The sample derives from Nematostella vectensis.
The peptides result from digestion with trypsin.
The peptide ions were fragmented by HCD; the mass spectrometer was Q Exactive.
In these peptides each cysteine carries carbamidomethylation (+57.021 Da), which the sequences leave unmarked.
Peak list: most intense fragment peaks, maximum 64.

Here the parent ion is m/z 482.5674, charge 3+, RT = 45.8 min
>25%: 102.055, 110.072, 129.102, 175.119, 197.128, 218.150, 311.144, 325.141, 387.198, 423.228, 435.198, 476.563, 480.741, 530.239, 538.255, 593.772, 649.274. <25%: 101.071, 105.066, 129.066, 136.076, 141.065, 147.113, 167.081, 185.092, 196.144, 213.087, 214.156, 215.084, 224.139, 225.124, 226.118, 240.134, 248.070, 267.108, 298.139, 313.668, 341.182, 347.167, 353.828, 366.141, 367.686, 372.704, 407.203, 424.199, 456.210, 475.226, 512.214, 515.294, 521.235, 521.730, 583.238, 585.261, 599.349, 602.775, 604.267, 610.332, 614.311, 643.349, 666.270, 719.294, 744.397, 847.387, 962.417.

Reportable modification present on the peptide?
None to report.

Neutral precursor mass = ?
1444.680 Da. Working: subtract the proton mass 1.00728 from the m/z, then multiply by 3.

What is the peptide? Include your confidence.
QLEDDTTQKPDR - 0.99

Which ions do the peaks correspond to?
{"a1": 101.071, "E immonium": 102.055, "y1": 175.119, "a2": 214.156, "b2-H2O": 224.139, "b2-NH3": 225.124, "y5-NH3++": 313.668, "KPD internal": 341.182, "y6++": 372.704, "y3": 387.198, "y7++": 423.228, "precursor-H2O+++": 476.563, "y8++": 480.741, "y4": 515.294, "y9++": 538.255, "b5-H2O": 583.238, "y10-H2O++": 593.772, "y10++": 602.775, "y5": 643.349, "y6": 744.397}